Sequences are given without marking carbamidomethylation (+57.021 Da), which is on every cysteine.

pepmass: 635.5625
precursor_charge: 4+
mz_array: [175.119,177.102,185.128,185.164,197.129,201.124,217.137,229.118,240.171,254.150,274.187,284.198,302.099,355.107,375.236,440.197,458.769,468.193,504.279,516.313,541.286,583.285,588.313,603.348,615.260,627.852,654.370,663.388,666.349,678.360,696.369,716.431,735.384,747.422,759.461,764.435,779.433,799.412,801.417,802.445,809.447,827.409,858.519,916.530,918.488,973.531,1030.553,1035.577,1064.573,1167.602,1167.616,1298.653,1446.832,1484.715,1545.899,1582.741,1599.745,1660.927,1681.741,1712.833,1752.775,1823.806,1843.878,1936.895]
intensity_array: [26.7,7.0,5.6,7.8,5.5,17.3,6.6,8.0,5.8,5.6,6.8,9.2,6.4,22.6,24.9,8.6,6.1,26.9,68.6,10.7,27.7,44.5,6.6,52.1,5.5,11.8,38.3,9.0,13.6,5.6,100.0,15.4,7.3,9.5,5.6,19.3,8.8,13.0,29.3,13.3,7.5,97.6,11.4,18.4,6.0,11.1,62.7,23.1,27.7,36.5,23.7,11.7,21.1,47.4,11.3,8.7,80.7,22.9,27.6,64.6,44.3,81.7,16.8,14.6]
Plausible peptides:
#1 ERAPELMIDGEMHGDAALVESIR | near certain
Modifications: none; Calculated monoisotopic mass: 2538.2207 Da; Error: +0.1 ppm; Neutral mass: 2538.221 Da; Stretches of unproven order: E1-E5, G10-E11, S21-I22
Fragment ions:
696.369 b6
827.409 b7
1823.806 b17
1599.745 y15
504.279 y4
1712.833 y16
1030.553 y10
603.348 y5
1484.715 y14
583.285 b5
1752.775 b16
1681.741 b15
175.119 y1
375.236 y3
1167.616 y11
201.124 internal SI
1843.878 y17
716.431 y6
1936.895 b18
799.412 a7
1298.653 y12
973.531 y9
284.198 internal ALV
229.118 internal ID
302.099 internal DGE
185.128 internal AL
678.360 b6-H2O

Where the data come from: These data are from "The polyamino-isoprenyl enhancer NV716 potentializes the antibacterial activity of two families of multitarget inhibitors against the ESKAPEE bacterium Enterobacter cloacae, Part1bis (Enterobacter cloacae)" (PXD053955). Source organism: Enterobacter cloacae. Cells treated overnight with probe plus NV716 were bead-lysed, clicked to desthiobiotin-PEG3-azide and enriched on streptavidin. Proteins ran briefly into a NuPAGE gel and were trypsin digested. LC-MS/MS ran on a Q Exactive Plus with HCD, label-free quantification. Recorded for this sample: strain: ATCC 23355; material: cell lysate; extract: streptavidin enrichment of click-labelled proteins. Enzyme used for proteolysis: trypsin. Instrument: Q Exactive Plus. Multiply charged fragments may be listed at their singly charged m/z, since the data were charge-deconvoluted.